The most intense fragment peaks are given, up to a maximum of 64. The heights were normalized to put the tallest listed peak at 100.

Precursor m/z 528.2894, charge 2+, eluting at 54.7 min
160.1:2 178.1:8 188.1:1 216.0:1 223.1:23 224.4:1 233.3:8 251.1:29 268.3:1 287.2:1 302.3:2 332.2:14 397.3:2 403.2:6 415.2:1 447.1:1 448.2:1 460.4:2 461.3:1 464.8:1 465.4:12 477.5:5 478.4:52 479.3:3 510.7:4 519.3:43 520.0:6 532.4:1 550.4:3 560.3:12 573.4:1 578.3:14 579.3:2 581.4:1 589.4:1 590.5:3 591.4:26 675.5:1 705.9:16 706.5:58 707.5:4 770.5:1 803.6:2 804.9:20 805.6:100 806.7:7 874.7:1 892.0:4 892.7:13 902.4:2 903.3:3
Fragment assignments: 478.4 y4 | 591.4 y5 +I | 706.5 y6 +D | 805.6 y7 +V | 403.2 y7++ | 892.7 y8 +S | 251.1 b2 +YS | 465.4 b4 +VD | 578.3 b5 +I | 903.3 b8 +PLD | 233.3 b2-H2O | 332.2 b3-H2O | 560.3 b5-H2O | 223.1 a2 | 550.4 a5 | 519.3 prec-H2O++ | 479.3 y4 isotope | 579.3 b5 isotope | 707.5 y6 isotope | 806.7 y7 isotope
Likeliest peptide: YSVDIPLDK[Label:13C(6)]
Probability: 99%
Mods: a heavy SILAC label on K9
Formula: C42[13C]6H76N10O16
Calculated mass: 1054.5642 Da
Mass error: +0.0 ppm
Explained intensity: 81%
Bond coverage: 6 of 8
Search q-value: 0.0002
Protein: Large ribosomal subunit protein eL27 (Rpl27, P61358)
Protein's organism: Mus musculus
Precursor neutral mass: 1054.564 Da
Order not fixed by the main ion series: P6-D8

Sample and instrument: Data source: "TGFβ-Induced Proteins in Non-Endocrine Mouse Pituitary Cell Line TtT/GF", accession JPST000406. The biological source of the sample is Mus musculus. The study asks which proteins are induced by TGFβ in the mouse pituitary cell line TtT/GF, which has folliculostellate and pericyte-like properties. SILAC was used: vehicle-treated cells in light medium were mixed with heavy-labelled cells treated with TGFβ or with the TGFβ receptor I inhibitor SB431542, in three experiments, with fractionated samples measured twice. The sample: strain: TtT/GF; material: cultured cells; silac mix: vehicle (light) and SB431542 TGFβ receptor I inhibitor (heavy); fraction: fraction 3. For digestion, trypsin was used. Acquisition instrument: LTQ Orbitrap. Fragments were measured at unit resolution, so match them within 0.5 m/z.